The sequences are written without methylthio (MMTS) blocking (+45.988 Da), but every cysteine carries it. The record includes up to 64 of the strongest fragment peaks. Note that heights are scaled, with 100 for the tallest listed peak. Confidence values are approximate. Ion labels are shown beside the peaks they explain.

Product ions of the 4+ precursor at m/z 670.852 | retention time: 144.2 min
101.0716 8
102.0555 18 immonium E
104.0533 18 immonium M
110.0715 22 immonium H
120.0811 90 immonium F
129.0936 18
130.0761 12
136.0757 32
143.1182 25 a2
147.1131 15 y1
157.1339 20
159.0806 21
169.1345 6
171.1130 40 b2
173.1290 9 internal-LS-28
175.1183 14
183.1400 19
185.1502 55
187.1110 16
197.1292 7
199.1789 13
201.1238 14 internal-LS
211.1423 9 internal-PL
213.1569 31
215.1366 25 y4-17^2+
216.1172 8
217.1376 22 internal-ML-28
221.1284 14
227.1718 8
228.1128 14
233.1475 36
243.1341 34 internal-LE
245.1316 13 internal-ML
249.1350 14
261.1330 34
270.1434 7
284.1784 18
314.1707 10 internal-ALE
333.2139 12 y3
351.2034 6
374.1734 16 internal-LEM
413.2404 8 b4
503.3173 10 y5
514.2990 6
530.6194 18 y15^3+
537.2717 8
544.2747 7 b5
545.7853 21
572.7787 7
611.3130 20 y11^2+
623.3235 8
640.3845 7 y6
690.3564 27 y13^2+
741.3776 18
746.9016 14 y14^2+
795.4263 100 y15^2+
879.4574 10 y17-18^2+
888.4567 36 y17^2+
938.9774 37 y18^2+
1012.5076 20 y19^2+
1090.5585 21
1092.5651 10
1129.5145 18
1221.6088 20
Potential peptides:
- VALEMLFTGEPLSAHEALMHGLVSK (very high, 99%)
Elemental formula: C120H194N30O35S2; Matched intensity: 56%; Backbone bonds with an ion: 14 of 24; Source protein: Enoyl-CoA hydratase domain-containing protein 3, mitochondrial (ECHDC3, A0A8V0XN01); Organism: Gallus gallus; Neutral mass: 2679.379 Da; Order not shown by the fragments: V1-A2, L3-E4, G9-E10, S13-A14, H15-M19, G21-L22, V23-S24

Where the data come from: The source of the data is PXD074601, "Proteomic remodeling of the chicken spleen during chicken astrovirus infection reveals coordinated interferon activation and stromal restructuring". Species: Gallus gallus. The sample: strain: specific-pathogen-free White Leghorn; material: spleen; time: 4 days post-infection. The protein sample was treated with trypsin for digestion. These spectra were measured on Q Exactive.